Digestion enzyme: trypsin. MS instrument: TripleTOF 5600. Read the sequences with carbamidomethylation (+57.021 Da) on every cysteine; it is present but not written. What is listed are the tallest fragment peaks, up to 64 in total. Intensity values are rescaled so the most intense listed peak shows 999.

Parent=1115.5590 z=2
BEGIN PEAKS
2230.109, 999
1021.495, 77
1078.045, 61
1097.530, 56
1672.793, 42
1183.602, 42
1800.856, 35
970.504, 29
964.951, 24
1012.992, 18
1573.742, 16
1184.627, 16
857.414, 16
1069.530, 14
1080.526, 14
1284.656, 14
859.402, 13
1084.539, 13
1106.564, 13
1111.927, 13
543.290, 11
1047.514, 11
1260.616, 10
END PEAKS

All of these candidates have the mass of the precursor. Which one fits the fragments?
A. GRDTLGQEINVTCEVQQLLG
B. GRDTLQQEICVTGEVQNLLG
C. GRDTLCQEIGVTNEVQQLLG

Choose A, GRDTLGQEINVTCEVQQLLG. Number of matched b and y ions: 14 for A, 4 for B and 7 for C.

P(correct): 99%
Fragment matches: p (2230.109), b18(2+) (1021.495), b19(2+) (1078.045), b15 (1672.793), b11 (1183.602), b16 (1800.856), b9 (970.504), b17(2+) (964.951), b18-NH3(2+) (1012.992), b14 (1573.742), b8 (857.414), b19-NH3(2+) (1069.530), b12 (1284.656), b10 (1084.539), p-H2O(2+) (1106.564), b5 (543.290), y9 (1047.514), y11 (1260.616)